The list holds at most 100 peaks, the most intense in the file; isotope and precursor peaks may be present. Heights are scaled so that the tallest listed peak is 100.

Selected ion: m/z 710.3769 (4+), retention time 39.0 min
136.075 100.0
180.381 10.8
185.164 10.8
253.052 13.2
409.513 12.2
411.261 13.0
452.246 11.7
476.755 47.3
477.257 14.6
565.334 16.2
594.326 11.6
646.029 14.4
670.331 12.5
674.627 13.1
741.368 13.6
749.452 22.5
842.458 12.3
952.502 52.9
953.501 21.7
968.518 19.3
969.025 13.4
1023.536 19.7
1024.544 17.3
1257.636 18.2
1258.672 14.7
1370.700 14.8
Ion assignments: 952.50 is y8, 476.76 is y8^2+, 1023.54 is y9 +A, 1257.64 is y11 +AY, 1370.70 is y12 +I, 842.46 is y15^2+ +SLI, 594.33 is y16^3+ +P, 670.33 is b6, 741.37 is b7 +A, 452.25 is b4-18, 185.16 is a2, 565.33 is internal PGPSLI, 136.08 is imm(Y), 477.26 is y8^2+ iso1, 953.50 is y8 iso1, 1024.54 is y9 iso1
Top hit: VLQEAEAYPGPSLIIAYAPC(+71.04)INHGIK
Match confidence: 35%
Alternatives: none in contention

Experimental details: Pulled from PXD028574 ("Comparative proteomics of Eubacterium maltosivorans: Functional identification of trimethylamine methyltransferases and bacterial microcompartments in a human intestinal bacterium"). The sample originates from Eubacterium maltosivorans. Sample details: material: cells; medium: basal medium with 2.5 g/L peptone and 2.5 g/L yeast extract; treatment: carnitine; dose: 20 mM; time: late exponential phase. Digestion enzyme: trypsin. Acquisition details: instrument Orbitrap Exploris 480, fragmentation HCD.